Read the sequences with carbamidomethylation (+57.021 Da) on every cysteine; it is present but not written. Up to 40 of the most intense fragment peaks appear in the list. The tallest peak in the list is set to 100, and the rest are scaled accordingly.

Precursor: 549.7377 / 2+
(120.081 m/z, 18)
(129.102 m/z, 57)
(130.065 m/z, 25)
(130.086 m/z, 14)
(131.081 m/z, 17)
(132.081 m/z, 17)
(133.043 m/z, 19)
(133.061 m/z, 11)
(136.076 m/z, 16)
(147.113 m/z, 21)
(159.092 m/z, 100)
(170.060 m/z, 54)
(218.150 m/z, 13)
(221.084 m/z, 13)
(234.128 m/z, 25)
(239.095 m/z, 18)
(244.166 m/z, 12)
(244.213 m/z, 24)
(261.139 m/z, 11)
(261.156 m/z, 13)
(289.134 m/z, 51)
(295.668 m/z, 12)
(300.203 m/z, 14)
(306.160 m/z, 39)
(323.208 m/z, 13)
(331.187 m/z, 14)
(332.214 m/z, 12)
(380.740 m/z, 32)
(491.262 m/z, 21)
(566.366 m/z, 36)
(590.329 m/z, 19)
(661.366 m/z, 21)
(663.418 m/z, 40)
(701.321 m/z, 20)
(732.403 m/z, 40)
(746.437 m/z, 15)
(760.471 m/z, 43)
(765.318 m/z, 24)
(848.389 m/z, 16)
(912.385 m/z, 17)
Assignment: WFNENM[Oxidation]KN
Confidence in the match: secure, 99%
Mods: oxidation on M6; Chemical formula: C48H67N13O15S; Mass error: +0.7 ppm; Matched intensity: 26%; Precursor neutral mass: 1097.461 Da; Order taken from the database: N3-M6
Marked peaks:
mz,ion
120.081,F immonium
133.061,y1
159.092,W immonium
261.156,y2
306.160,a2
701.321,y6-64
765.318,y6
848.389,y7-64
912.385,y7

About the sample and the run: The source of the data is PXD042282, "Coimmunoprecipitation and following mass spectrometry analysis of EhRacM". Sampled organism(s): Entamoeba histolytica HM-1:IMSS. Recorded for this sample: strain: HM-1:IMSS; material: trophozoites; genotype: empty vector (pEhEx-HA mock); treatment: DSP crosslinking; medium: BIS medium; extract: anti-HA co-immunoprecipitation eluate. Digestion enzyme: trypsin. Instrument: Orbitrap Fusion Lumos.